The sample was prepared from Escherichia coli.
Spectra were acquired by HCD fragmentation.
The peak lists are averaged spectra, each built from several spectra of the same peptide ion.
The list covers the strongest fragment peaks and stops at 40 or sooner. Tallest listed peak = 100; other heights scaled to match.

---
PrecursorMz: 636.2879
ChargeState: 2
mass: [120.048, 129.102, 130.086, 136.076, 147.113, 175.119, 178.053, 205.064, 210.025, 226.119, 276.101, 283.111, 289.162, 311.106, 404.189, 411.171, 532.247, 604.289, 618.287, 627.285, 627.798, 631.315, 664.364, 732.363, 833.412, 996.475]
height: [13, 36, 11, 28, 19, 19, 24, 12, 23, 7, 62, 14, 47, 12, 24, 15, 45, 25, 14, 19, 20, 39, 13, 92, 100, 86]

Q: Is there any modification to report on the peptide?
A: Yes, specifically oxidation on M3.

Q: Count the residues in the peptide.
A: A total of 12 residues.

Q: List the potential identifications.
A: {"AGM(+15.99)YTTVQDGGR": "99%"}

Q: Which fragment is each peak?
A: 136.076 (imm. Y) | 175.119 (y(1)) | 205.064 (internal-GM(+15.99)) | 276.101 (b(3)) | 283.111 (internal-M(+15.99)Y-CO) | 289.162 (y(3)) | 311.106 (internal-M(+15.99)Y) | 404.189 (y(4)) | 532.247 (y(5)) | 604.289 (prec-CH4SO++) | 627.285 (prec-H2O++) | 631.315 (y(6)) | 732.363 (y(7)) | 833.412 (y(8)) | 996.475 (y(9))

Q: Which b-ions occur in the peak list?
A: b3.

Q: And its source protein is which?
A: 5-oxoprolinase subunit C (pxpC, P75745), residues 7 to 18.

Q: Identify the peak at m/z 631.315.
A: m/z 631.315 is labelled y(6), which refers to the last 6 residues (VQDGGR), charge 1+.